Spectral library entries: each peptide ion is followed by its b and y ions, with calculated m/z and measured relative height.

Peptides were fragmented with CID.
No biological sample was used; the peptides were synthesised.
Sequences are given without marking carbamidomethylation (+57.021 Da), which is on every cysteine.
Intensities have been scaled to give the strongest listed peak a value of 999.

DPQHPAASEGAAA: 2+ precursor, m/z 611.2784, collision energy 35
pico 478.204 intens. 20 = b4 | pico 495.717 intens. 20 = b10++ | pico 505.225 intens. 40 = y6 | pico 531.236 intens. 320 = b11++ | pico 553.765 intens. 40 = y12++ | pico 566.755 intens. 999 = b12++ | pico 576.262 intens. 10 = y7 | pico 646.294 intens. 20 = b6 | pico 717.331 intens. 40 = b7 | pico 744.352 intens. 20 = y9 |
pico 804.363 intens. 10 = b8 | pico 933.406 intens. 20 = b9 | pico 1061.465 intens. 100 = b11

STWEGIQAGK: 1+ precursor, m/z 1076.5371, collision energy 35
pico 375.166 intens. 20 = b3 | pico 403.230 intens. 480 = y4 | pico 504.209 intens. 70 = b4 | pico 516.314 intens. 120 = y5 | pico 561.230 intens. 140 = b5 | pico 573.336 intens. 999 = y6 | pico 674.314 intens. 300 = b6 | pico 702.378 intens. 420 = y7 | pico 802.373 intens. 160 = b7 | pico 873.410 intens. 410 = b8 |
pico 888.457 intens. 639 = y8 | pico 930.432 intens. 150 = b9 | pico 989.505 intens. 50 = y9

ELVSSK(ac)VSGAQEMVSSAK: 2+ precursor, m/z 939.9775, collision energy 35
pico 342.202 intens. 20 = b3 | pico 392.214 intens. 140 = y4 | pico 429.234 intens. 10 = b4 | pico 491.282 intens. 70 = y5 | pico 516.266 intens. 10 = b5 | pico 622.323 intens. 60 = y6 | pico 629.320 intens. 10 = b12++ | pico 682.348 intens. 20 = y13++ | pico 686.372 intens. 100 = b6 | pico 725.864 intens. 50 = y14++ |
pico 751.365 intens. 120 = y7 | pico 769.380 intens. 100 = y15++ | pico 785.440 intens. 210 = b7 | pico 787.890 intens. 10 = b15++ | pico 818.914 intens. 70 = y16++ | pico 831.406 intens. 30 = b16++ | pico 866.925 intens. 70 = b17++ | pico 872.472 intens. 80 = b8 | pico 875.456 intens. 30 = y17++ | pico 879.424 intens. 160 = y8 |
pico 929.494 intens. 20 = b9 | pico 950.461 intens. 60 = y9 | pico 1000.531 intens. 50 = b10 | pico 1007.483 intens. 320 = y10 | pico 1094.515 intens. 999 = y11 | pico 1128.589 intens. 40 = b11 | pico 1193.583 intens. 380 = y12 | pico 1257.632 intens. 30 = b12 | pico 1363.689 intens. 90 = y13 | pico 1388.673 intens. 40 = b13 |
pico 1450.721 intens. 100 = y14 | pico 1487.741 intens. 110 = b14 | pico 1537.753 intens. 90 = y15 | pico 1574.773 intens. 20 = b15 | pico 1661.805 intens. 20 = b16 | pico 1732.842 intens. 10 = b17